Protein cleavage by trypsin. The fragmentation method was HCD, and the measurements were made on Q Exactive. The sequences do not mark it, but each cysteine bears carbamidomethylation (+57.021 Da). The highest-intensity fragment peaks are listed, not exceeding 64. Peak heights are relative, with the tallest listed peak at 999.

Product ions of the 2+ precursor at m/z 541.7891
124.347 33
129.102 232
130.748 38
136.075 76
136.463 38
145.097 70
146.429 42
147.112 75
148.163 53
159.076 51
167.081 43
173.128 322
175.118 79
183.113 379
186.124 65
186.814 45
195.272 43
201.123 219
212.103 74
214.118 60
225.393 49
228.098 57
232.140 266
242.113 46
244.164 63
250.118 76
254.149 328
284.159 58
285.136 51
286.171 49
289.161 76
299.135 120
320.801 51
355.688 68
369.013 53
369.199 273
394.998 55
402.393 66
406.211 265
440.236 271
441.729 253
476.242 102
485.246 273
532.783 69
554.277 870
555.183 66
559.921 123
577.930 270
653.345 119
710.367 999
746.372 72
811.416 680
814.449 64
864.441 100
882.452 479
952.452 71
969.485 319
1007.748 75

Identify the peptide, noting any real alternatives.
LSATGVNAHGR
Probability: 99%

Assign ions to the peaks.
internal-SA	159.076
a2	173.128
y1	175.118
b2-H2O	183.113
internal-VN-CO	186.124
b2	201.123
internal-VN	214.118
y2	232.140
a3	244.164
b3-H2O	254.149
y7^2	355.688
y3	369.199
y8^2	406.211
y4	440.236
y9^2	441.729
y10-H2O^2	476.242
y10^2	485.246
precursor-H2O^2	532.783
y5	554.277
y6	653.345
y7	710.367
y8	811.416
y9-H2O	864.441
y9	882.452
y10-NH3	952.452
y10	969.485

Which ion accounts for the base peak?
m/z 710.367 is labelled y7, which refers to the last 7 residues (GVNAHGR), charge 1+.

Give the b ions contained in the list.
b2.